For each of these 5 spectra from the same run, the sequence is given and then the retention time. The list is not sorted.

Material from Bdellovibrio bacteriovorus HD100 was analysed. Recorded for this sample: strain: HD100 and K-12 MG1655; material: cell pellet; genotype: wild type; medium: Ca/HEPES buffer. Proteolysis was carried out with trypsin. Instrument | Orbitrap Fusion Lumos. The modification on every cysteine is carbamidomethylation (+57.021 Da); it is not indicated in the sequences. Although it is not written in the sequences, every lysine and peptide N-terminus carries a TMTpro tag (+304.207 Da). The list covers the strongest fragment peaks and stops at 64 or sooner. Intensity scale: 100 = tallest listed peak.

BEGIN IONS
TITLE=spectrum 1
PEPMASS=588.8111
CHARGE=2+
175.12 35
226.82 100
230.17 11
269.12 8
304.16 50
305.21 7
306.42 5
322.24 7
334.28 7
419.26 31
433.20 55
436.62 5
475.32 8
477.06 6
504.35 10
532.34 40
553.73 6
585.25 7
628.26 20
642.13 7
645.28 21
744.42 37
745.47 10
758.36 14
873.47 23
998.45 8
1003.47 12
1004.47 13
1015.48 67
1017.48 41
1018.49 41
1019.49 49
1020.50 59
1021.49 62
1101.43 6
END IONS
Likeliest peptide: NLPDEER
Probability: 0.99
Marked peaks: {"y1": 175.12, "y2": 304.16, "y3": 433.20, "y5": 645.28, "y6": 758.36, "b1": 419.26, "b2": 532.34, "b4": 744.42, "b5": 873.47, "y5-NH3": 628.26, "a2": 504.35, "whole tag": 305.21}
Recorded at 37.2 min

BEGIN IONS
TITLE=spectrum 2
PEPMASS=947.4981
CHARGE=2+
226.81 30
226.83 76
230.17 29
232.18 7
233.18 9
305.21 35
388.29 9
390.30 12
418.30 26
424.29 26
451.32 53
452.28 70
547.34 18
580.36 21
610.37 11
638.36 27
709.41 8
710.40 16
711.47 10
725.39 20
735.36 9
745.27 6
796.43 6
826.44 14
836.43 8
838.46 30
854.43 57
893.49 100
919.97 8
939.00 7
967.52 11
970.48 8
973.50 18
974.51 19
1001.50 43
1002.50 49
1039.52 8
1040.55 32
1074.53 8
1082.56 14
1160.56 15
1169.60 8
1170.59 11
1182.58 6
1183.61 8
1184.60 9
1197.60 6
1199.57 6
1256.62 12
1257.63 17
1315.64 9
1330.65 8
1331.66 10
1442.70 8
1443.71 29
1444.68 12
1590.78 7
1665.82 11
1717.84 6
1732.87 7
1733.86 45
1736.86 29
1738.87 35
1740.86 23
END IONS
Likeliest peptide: FWSEFPSEEK
Probability: 0.99
Marked peaks: {"y1": 451.32, "y2": 580.36, "y3": 709.41, "y4": 796.43, "y5": 893.49, "y6": 1040.55, "y7": 1169.60, "y8": 1256.62, "y9": 1442.70, "b1": 452.28, "b2": 638.36, "b3": 725.39, "b4": 854.43, "b5": 1001.50, "b4-H2O": 836.43, "a1": 424.29, "a2": 610.37, "a4": 826.44, "a5": 973.50, "whole tag": 305.21, "a5 M+1": 974.51, "b5 M+1": 1002.50, "y7 M+1": 1170.59, "y8 M+1": 1257.63}
Recorded at 81.1 min

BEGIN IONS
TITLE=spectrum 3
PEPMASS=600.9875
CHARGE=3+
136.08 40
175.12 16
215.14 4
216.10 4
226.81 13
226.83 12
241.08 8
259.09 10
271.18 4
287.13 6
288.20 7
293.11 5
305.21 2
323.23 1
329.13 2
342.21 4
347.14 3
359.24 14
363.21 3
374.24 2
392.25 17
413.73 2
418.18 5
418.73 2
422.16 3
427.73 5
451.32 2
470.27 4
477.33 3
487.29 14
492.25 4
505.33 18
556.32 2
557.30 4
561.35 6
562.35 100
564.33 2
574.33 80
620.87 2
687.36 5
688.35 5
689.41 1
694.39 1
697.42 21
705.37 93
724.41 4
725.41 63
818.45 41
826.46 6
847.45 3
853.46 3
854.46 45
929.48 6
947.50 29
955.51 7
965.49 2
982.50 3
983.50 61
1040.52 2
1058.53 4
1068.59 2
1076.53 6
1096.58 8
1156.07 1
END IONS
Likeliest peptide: SLGYEELMSQALR
Probability: 0.99
Marked peaks: {"y1": 175.12, "y2": 288.20, "y3": 359.24, "y4": 487.29, "y5": 574.33, "y6": 705.37, "y7": 818.45, "y8": 947.50, "y9": 1076.53, "b1": 392.25, "b2": 505.33, "b3": 562.35, "b4": 725.41, "b5": 854.46, "b6": 983.50, "b7": 1096.58, "y2-NH3": 271.18, "y3-NH3": 342.21, "y4-NH3": 470.27, "y5-H2O": 556.32, "y5-NH3": 557.30, "y6-H2O": 687.36, "y6-NH3": 688.35, "y8-H2O": 929.48, "y9-H2O": 1058.53, "b6-H2O": 965.49, "a2": 477.33, "a4": 697.42, "a5": 826.46, "a6": 955.51, "a7": 1068.59, "SQ internal": 216.10, "EE-H2O internal": 241.08, "EE internal": 259.09, "SQA internal": 287.13, "YE internal": 293.11, "MSQ-H2O internal": 329.13, "MSQ internal": 347.14, "MSQA internal": 418.18, "YEE internal": 422.16, "Imm-Y": 136.08, "whole tag": 305.21}
Recorded at 81.6 min

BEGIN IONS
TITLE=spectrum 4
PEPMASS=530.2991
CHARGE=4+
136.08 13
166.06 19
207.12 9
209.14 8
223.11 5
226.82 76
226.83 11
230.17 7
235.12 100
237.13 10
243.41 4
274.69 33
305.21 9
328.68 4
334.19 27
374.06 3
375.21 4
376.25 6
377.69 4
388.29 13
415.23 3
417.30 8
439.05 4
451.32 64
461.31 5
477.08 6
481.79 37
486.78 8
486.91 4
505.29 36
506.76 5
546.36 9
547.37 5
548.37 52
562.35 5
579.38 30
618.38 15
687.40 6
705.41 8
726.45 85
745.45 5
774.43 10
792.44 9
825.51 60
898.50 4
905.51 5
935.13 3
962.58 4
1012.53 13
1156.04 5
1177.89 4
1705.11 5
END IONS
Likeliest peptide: AEISSYGVQMTVPK
Probability: 0.99
Marked peaks: {"y1": 451.32, "y2": 548.37, "y2 2+": 274.69, "b1": 376.25, "b2": 505.29, "b3": 618.38, "b4": 705.41, "b5": 792.44, "b7": 1012.53, "b4-H2O": 687.40, "b5-H2O": 774.43, "Imm-Y": 136.08, "whole tag": 305.21}
Recorded at 71.1 min

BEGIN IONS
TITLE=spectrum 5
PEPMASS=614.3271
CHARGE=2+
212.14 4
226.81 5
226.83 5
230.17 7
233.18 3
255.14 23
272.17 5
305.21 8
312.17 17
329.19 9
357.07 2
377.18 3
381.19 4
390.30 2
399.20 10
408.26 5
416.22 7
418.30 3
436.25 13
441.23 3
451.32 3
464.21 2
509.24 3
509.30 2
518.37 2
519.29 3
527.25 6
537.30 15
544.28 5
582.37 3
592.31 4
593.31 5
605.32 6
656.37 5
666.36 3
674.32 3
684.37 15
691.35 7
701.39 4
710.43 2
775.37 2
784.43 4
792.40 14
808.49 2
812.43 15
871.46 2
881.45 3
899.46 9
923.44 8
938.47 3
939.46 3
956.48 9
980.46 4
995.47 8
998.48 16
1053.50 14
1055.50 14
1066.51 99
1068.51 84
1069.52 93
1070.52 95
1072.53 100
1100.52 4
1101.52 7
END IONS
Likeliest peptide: MTFQSGPR
Probability: 0.99
Marked peaks: {"y2": 272.17, "y3": 329.19, "y4": 416.22, "y5": 544.28, "y6": 691.35, "y7": 792.40, "b1": 436.25, "b2": 537.30, "b3": 684.37, "b4": 812.43, "b5": 899.46, "b6": 956.48, "y2-NH3": 255.14, "y3-NH3": 312.17, "y4-NH3": 399.20, "y5-NH3": 527.25, "y6-NH3": 674.32, "y7-NH3": 775.37, "b2-H2O": 519.29, "b3-H2O": 666.36, "b5-H2O": 881.45, "b6-H2O": 938.47, "b6-NH3": 939.46, "a1": 408.26, "a2": 509.30, "a3": 656.37, "a4": 784.43, "a5": 871.46, "prec-H2O 2+": 605.32, "TFQ internal": 377.18, "TFQS internal": 464.21, "whole tag": 305.21}
Recorded at 48.2 min